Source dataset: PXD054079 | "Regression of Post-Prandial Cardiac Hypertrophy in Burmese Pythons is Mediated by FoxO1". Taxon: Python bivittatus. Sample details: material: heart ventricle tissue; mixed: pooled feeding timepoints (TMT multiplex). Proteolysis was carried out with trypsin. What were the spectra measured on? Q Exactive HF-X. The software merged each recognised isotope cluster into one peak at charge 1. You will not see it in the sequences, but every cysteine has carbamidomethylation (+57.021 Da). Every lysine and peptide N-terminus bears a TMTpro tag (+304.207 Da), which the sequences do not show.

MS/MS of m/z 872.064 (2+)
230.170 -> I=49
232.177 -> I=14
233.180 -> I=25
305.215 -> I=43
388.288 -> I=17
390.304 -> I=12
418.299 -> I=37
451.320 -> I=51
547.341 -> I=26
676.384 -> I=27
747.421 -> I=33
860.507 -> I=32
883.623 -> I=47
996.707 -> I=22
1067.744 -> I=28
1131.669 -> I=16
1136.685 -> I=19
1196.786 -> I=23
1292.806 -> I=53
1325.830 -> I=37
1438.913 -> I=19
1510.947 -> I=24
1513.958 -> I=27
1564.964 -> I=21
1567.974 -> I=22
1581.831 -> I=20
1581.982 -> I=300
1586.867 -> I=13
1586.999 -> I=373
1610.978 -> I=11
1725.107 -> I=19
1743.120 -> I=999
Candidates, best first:
1. IEEAIKK (tentative, 60%)
2. LEEALKK (speculative, 30%)
3. LEEAIKK (speculative, 5%)
These differ only by I and L, which have the same mass.
Measured neutral mass: 1742.113 Da
Matched peaks (first sequence): 305.215 (tag ion), 390.304 (a1), 418.299 (b1), 451.320 (y1), 547.341 (b2), 676.384 (b3), 747.421 (b4), 860.507 (b5), 883.623 (y2), 996.707 (y3), 1067.744 (y4), 1196.786 (y5), 1292.806 (b6), 1325.830 (y6), 1743.120 (prec)